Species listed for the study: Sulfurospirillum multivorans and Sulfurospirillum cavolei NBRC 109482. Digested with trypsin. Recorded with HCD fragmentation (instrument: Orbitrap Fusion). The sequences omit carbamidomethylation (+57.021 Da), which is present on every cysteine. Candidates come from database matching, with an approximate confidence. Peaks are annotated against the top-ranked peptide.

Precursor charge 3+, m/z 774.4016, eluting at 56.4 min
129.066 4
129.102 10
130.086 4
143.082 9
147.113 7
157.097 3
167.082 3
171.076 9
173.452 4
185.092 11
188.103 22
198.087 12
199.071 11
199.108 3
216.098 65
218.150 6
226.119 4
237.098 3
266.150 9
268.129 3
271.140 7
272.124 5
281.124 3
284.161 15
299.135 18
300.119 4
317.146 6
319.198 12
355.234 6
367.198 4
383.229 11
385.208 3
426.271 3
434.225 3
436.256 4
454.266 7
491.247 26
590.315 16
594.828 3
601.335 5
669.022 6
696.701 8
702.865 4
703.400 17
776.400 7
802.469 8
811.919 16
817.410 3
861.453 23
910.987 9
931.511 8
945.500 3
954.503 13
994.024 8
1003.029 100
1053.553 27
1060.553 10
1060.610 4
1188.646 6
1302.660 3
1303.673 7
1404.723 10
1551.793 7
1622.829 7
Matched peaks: y1 +K 147.113, y2 +A 218.150, y3 +T 319.198, y4 +D 434.225, y5 +G 491.247, y6 +V 590.315, y7 +L 703.400, y8 +V 802.469, y9 +E 931.511, y10 +E 1060.553, y11 +K 1188.646, y11^2 594.828, y12 +D 1303.673, y13 +T 1404.723, y13^2 702.865, y14 +F 1551.793, y14^2 776.400, y15 +A 1622.829, y15^2 811.919, y16^2 +V 861.453, y17^2 +V 910.987, y18^2 +S 954.503, y19^2 +P 1003.029, y19^3 669.022, y20^2 +T 1053.553, b2 +NT 216.098, b3 +T 317.146, y1-18 129.102, y1-17 130.086, y18-18^2 945.500, y19-18^2 994.024, b2-18 198.087, b2-17 199.071, b3-18 299.135, b3-17 300.119, a2 188.103, VG internal 157.097, PS-18 internal 167.082, PS internal 185.092, TP internal 199.108, PSV-18 internal 266.150, VGD internal 272.124, PSV internal 284.161, PSVV internal 383.229, TPSV internal 385.208, PSVVA internal 454.266, PSVVAF internal 601.335
Peptide call: NTTPSVVAFTDKEEVLVGDTAK (0.99)
Intensity explained: 88%
Backbone bonds with an ion: 20 of 21
Source protein: Chaperone protein DnaK (dnaK, A0AA86AMD5)
Position in protein: 34-55
Species: Sulfurospirillum multivorans
Observed mass: 2320.183 Da
Order not shown by the fragments: N1-T2